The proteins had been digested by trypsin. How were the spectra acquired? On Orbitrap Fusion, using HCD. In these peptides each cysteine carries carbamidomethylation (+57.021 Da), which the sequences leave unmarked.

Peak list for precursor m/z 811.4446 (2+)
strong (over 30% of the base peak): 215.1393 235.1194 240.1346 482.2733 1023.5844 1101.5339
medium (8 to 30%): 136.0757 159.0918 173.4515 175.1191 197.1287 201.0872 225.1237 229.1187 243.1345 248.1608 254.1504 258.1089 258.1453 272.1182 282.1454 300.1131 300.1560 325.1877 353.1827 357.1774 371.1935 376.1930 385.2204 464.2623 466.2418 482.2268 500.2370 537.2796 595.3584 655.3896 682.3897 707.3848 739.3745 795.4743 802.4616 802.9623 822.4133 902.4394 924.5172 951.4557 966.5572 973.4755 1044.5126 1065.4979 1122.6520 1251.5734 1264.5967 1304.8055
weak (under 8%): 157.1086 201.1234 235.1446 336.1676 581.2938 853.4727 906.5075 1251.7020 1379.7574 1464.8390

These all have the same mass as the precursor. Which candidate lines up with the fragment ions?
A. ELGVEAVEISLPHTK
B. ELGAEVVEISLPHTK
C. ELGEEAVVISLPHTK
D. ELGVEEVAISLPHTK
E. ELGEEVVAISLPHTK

(B)

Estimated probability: 99%
Peak annotations: int AE 201.0872, int IS 201.1234, a2 215.1393, b2-18 225.1237, int EV 229.1187, int PH 235.1194, b2 243.1345, y2 248.1608, int GAE 258.1089, b3-18 282.1454, b3 300.1560, int PHT 336.1676, b4-18 353.1827, int GAEV 357.1774, b4 371.1935, y3 385.2204, y4-18 464.2623, b5-18 482.2268, y4 482.2733, b5 500.2370, b6-18 581.2938, y5 595.3584, y6 682.3897, y7 795.4743, y8-18 906.5075, y8 924.5172, y9 1023.5844, y10 1122.6520, y11 1251.7020, y13 1379.7574
Another precursor seems to contribute: GSIVYGAAYSYLGSGR, charge 2, m/z 810.91; its peaks: y1 175.1191, b3 258.1453, y4 376.1930, y7 739.3745, y8 902.4394, y9 973.4755, y10 1044.5126, y11 1101.5339, y12 1264.5967